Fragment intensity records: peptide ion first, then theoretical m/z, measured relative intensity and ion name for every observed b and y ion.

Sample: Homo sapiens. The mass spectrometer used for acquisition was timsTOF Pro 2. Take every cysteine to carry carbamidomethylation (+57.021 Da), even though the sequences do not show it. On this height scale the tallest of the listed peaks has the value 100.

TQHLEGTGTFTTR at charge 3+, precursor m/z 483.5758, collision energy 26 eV
(609.299) 100 <b_5>
(463.222) 50 <b_9++>
(610.307) 46 <y_11++>
(674.336) 38 <y_12++>
(305.153) 29 <b_5++>
(840.421) 28 <y_8>
(240.632) 20 <b_4++>
(480.257) 20 <b_4>
(637.804) 19 <b_12++>
(587.280) 18 <b_11++>
(541.777) 18 <y_10++>
(969.464) 18 <y_9>
(384.188) 17 <b_7++>
(485.235) 17 <y_9++>
(682.352) 14 <y_6>
(666.321) 12 <b_6>
(824.390) 11 <b_8>
(625.330) 10 <y_5>

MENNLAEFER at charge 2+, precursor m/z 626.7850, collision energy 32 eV
(1078.451) 100 <b_9>
(651.310) 80 <y_5>
(764.394) 71 <y_6>
(992.480) 71 <y_8>
(580.273) 70 <y_4>
(261.090) 62 <b_2>
(375.133) 57 <b_3>
(489.176) 51 <b_4>
(673.297) 41 <b_6>
(949.408) 34 <b_8>
(451.230) 28 <y_3>
(602.260) 26 <b_5>
(878.437) 22 <y_7>
(1121.522) 22 <y_9>

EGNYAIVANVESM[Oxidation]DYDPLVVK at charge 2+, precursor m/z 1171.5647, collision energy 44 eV
(818.404) 100 <b_8>
(833.477) 93 <y_7>
(948.504) 75 <y_8>
(747.367) 65 <b_7>
(555.386) 60 <y_5>
(1182.571) 57 <y_10>
(1524.725) 50 <y_13>
(1031.516) 33 <b_10>
(648.299) 14 <b_6>

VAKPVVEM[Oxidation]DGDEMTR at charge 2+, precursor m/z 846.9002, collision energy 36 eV
(870.475) 100 <b_8>
(723.440) 98 <b_7>
(651.277) 83 <y_5>
(407.207) 76 <y_3>
(536.250) 66 <y_4>
(1394.593) 66 <y_12>
(970.360) 61 <y_8>
(708.298) 58 <y_6>
(1157.551) 34 <b_11>
(594.397) 17 <b_6>

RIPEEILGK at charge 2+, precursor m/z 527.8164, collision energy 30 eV
(738.414) 100 <b_6>
(625.330) 91 <b_5>
(851.499) 88 <b_7>
(785.440) 80 <y_7>
(430.302) 73 <y_4>
(496.288) 58 <b_4>
(908.520) 56 <b_8>
(317.218) 53 <y_3>
(559.345) 28 <y_5>
(898.524) 18 <y_8>

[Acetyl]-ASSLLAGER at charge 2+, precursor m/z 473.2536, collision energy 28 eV
(432.220) 100 <y_4>
(545.304) 79 <y_5>
(361.183) 76 <y_3>
(745.420) 49 <y_7>
(658.388) 49 <y_6>
(514.287) 32 <b_5>
(401.203) 28 <b_4>
(832.452) 28 <y_8>

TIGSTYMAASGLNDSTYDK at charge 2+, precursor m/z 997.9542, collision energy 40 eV
(896.418) 100 <b_9>
(1170.527) 97 <y_11>
(842.353) 96 <y_7>
(1241.564) 89 <y_12>
(1099.490) 70 <y_10>
(623.304) 62 <b_6>
(526.251) 47 <y_4>
(825.381) 47 <b_8>
(955.437) 41 <y_8>
(728.310) 36 <y_6>
(754.344) 32 <b_7>
(983.450) 20 <b_10>
(1012.458) 14 <y_9>
(1382.626) 14 <b_14>

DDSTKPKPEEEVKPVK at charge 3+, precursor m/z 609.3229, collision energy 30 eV
(772.384) 100 <b_7>
(678.320) 88 <b_12++>
(246.181) 81 <y_2>
(798.454) 74 <y_14++>
(704.414) 72 <y_12++>
(471.329) 68 <y_4>
(343.234) 65 <y_3>
(754.938) 64 <y_13++>
(790.894) 59 <b_14++>
(742.367) 58 <b_13++>
(828.483) 58 <y_7>
(231.061) 55 <b_2>
(547.236) 54 <b_5>
(840.428) 54 <b_15++>
(570.397) 51 <y_5>
(527.793) 45 <y_9++>
(957.525) 28 <y_8>
(699.440) 19 <y_6>